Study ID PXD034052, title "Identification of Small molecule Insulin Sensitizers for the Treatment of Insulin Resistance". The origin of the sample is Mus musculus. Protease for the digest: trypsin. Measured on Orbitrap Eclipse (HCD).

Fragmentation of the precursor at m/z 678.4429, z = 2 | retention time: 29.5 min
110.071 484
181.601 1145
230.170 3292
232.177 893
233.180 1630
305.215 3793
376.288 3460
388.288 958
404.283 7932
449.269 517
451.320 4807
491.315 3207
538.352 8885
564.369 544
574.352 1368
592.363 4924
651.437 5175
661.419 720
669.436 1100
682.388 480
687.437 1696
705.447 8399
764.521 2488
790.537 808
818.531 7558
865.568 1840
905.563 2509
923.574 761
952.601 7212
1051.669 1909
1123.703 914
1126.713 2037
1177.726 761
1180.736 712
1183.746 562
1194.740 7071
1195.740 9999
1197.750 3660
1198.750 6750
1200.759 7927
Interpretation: (tmtpro)-VSTLISK(tmtpro) (very high, 99%)
Molecular formula: C49[13C]14H112N10[15N]4O17
Calculated monoisotopic mass: 1354.8681 Da
Precursor mass error: +2.3 ppm
Share of listed intensity explained: 59%
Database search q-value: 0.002
From protein: Importin-9 (Ipo9, Q91YE6)
Location: 767-773
Species: Mus musculus
Fragment annotation:
110.071 484 (unassigned)
181.601 1145 (unassigned)
230.170 3292 (unassigned)
232.177 893 (unassigned)
233.180 1630 (unassigned)
305.215 3793 (tag ion)
376.288 3460 (a1)
388.288 958 (unassigned)
404.283 7932 (b1)
449.269 517 (unassigned)
451.320 4807 (y1)
491.315 3207 (b2)
538.352 8885 (y2)
564.369 544 (a3)
574.352 1368 (b3-H2O)
592.363 4924 (b3)
651.437 5175 (y3)
661.419 720 (unassigned)
669.436 1100 (parent-H2O^2+)
682.388 480 (unassigned)
687.437 1696 (b4-H2O)
705.447 8399 (b4)
764.521 2488 (y4)
790.537 808 (a5)
818.531 7558 (b5)
865.568 1840 (y5)
905.563 2509 (b6)
923.574 761 (unassigned)
952.601 7212 (y6)
1051.669 1909 (unassigned)
1123.703 914 (unassigned)
1126.713 2037 (unassigned)
1177.726 761 (unassigned)
1180.736 712 (unassigned)
1183.746 562 (unassigned)
1194.740 7071 (unassigned)
1195.740 9999 (unassigned)
1197.750 3660 (unassigned)
1198.750 6750 (unassigned)
1200.759 7927 (unassigned)